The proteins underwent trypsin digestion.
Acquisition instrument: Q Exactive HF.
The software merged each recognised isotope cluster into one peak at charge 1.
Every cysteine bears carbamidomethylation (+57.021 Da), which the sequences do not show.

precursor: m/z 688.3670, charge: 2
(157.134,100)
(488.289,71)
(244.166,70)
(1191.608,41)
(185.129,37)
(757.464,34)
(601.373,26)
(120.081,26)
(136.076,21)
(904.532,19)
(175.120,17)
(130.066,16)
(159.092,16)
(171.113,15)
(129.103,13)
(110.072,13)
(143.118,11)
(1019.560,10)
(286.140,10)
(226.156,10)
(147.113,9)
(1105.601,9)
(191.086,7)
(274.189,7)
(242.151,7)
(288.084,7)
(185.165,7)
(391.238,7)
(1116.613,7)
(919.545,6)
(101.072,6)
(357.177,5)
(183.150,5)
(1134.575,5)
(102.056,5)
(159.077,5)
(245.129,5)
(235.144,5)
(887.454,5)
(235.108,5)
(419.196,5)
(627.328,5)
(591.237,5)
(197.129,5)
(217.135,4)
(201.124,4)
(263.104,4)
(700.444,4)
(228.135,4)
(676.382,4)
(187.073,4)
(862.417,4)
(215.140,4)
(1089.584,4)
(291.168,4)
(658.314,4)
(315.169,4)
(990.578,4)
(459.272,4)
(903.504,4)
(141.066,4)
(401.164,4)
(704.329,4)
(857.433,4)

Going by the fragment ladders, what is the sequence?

The 2+ precursor ion, m/z 688.3670, has neutral mass 1374.719 Da.

y ions: C-terminus first, starting mass water plus a proton (19.018):
y1 147.113: +128.095 = K
y2 244.166: +97.053 = P
y3 391.238: +147.072 = F
y4 488.289: +97.051 = P
y5 601.373: +113.084 = L/I
y6 700.444: +99.071 = V
y7 757.464: +57.020 = G
y8 904.532: +147.068 = F
y9 1019.560: +115.028 = D
y11 1191.608: +172.048 = tentatively D + G, order unknown
From: last y ion; to: whole peptide (MH+); difference: 184.12 = tentatively A + L/I, order unknown

The b-ion series, read from the N-terminus, with a start of 1.007 (one proton):
b2 185.129: +184.122 = tentatively A + L/I, order unknown
b3 242.151: +57.022 = G
b4 357.177: +115.026 = D

What the steps support is [184.122]GDDFGVLPFPK; they leave the rest open. L stands for leucine or isoleucine, which have the same mass.

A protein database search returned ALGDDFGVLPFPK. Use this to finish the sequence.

AL accounts for the 184.122 gap (calc. 184.121).
Calculated mass 1374.718 Da; observed 1374.719 Da.

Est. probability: 99%
Fragment ions: y1 at 147.113; y2 at 244.166; y3 at 391.238; y4 at 488.289; y5 at 601.373; y6 at 700.444; y7 at 757.464; y8 at 904.532; y9 at 1019.560; y11 at 1191.608; b2 at 185.129; b3 at 242.151; b4 at 357.177; y1-H2O at 129.103; y2-H2O at 226.156; a2 at 157.134; internal LG-CO at 143.118; internal LG at 171.113; internal PF-CO at 217.135; internal DF-CO at 235.108; internal PF at 245.129; internal DF at 263.104; internal LGD at 286.140; internal GDD at 288.084; internal DFGV at 419.196; imm F at 120.081